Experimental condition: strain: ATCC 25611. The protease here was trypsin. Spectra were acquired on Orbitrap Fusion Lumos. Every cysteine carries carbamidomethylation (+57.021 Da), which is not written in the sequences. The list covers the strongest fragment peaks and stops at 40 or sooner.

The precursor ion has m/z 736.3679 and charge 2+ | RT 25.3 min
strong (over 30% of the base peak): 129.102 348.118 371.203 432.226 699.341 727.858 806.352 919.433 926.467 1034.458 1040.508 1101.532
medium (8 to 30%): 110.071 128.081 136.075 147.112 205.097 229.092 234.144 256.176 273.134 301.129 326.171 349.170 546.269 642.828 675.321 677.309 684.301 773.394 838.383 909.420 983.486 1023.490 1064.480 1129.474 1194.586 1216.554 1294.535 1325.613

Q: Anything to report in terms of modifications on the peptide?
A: Yes. The peptide carries the following: deamidation on N3.

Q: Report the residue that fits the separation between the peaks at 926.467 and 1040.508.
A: They sit 114.041 apart, and that matches asparagine (N) (residue mass 114.043).

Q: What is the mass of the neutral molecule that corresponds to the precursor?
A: The neutral mass is 1470.721 Da, from (m/z − 1.00728) × 2.

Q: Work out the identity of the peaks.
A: y1 +K = 147.112, y4 +PGM = 432.226, y5 +N = 546.269, y7 +VQ = 773.394, y11 = 1101.532, y12 +N(deam) = 1216.554, b2 +RV = 256.176, b3 +N(deam) = 371.203, b7 = 699.341, b9 +VQ = 926.467, b10 +N = 1040.508, b12 +PG = 1194.586, b13 +M = 1325.613, y1-H2O = 129.102, b10-NH3 = 1023.490, precursor-NH3++ = 727.858

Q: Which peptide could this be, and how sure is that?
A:
- RVN(deam)GVGDVQNPGMK (secure, 99%)

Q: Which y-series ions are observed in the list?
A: y1, y4, y5, y7, y11 and y12.

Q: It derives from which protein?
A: Hydrophobe/amphiphile efflux-1 family RND transporter (CTM53_02850, A0AAJ3RR09), residues 169 to 182.

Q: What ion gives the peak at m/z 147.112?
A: At m/z 147.112 the ion is y1, which denotes the last residue (K), charge 1+.